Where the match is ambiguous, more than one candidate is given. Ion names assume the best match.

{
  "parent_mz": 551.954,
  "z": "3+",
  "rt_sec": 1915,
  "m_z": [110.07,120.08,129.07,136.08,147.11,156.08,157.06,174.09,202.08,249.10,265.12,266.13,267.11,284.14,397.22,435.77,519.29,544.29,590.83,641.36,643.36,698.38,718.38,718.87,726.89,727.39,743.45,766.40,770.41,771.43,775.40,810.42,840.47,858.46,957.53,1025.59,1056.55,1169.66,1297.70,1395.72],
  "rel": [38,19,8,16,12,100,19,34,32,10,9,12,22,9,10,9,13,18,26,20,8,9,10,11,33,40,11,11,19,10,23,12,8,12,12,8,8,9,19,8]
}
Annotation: 156.08 is y1; 284.14 is y2; 397.22 is y3; 544.29 is y4; 643.36 is y5; 590.83 is y10²⁺; 641.36 is y11²⁺; 698.38 is y12²⁺; 726.89 is y13²⁺; 770.41 is y14²⁺; 202.08 is b2; 266.13 is y2-H2O; 267.11 is y2-NH3; 718.38 is y13-NH3²⁺; 174.09 is a2; 110.07 is H immonium; 120.08 is F immonium; 727.39 is y13²⁺ iso1
Call: NSGNTGQRPVVFLQH
Probability: 99%
Mods: none | Molecular formula: C71H112N24O22 | Calculated mass: 1652.8383 Da | Share of listed intensity explained: 64% | Taxon: Homo sapiens | Measured neutral mass: 1652.840 Da

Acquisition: The specimen is from Homo sapiens. Fragmentation = HCD.